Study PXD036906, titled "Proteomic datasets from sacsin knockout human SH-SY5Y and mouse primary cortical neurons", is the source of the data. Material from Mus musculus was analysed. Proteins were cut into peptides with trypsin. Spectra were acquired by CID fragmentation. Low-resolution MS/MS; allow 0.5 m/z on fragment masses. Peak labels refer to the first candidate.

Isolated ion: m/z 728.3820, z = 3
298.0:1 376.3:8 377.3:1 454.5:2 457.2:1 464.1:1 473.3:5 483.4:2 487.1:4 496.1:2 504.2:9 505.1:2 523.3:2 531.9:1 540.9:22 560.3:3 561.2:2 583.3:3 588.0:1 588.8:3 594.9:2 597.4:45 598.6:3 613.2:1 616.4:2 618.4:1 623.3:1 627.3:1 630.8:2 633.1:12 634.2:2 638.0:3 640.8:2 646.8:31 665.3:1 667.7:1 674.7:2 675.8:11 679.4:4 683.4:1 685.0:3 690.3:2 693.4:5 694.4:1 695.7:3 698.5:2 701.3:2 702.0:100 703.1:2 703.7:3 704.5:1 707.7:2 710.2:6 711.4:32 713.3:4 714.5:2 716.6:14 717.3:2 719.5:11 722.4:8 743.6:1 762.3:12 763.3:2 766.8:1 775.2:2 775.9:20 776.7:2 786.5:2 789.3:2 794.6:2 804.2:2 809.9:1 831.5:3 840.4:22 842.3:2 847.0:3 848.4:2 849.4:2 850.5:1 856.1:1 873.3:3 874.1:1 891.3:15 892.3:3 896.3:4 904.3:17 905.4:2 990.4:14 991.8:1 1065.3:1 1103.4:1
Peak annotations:
376.3  y1
504.2  y2
633.1  y3
762.3  y4
891.3  y5
990.4  y6
540.9  b8^2+
597.4  b9^2+
646.8  b10^2+
711.4  b11^2+
775.9  b12^2+
840.4  b13^2+
873.3  y5-H2O
904.3  b14^2+ or y14-H2O^2+
722.4  p-H2O^3+
377.3  y1 isotope
505.1  y2 isotope
634.2  y3 isotope
763.3  y4 isotope
874.1  y5-H2O isotope
892.3  y5 isotope
Rank 1: [+229.1629]-QVHAENGDIVEEEQK[+229.1629]
Confidence: 99%
Modifications: a TMT 6/10/11-plex tag on the N-terminus and a TMT 6/10/11-plex tag on K15
Theoretical neutral mass: 2182.1272 Da
Matched intensity: 50%
Measured neutral mass: 2182.124 Da
Termini: one end was not made by the enzyme
Residues whose order the peaks leave open: Q1-D8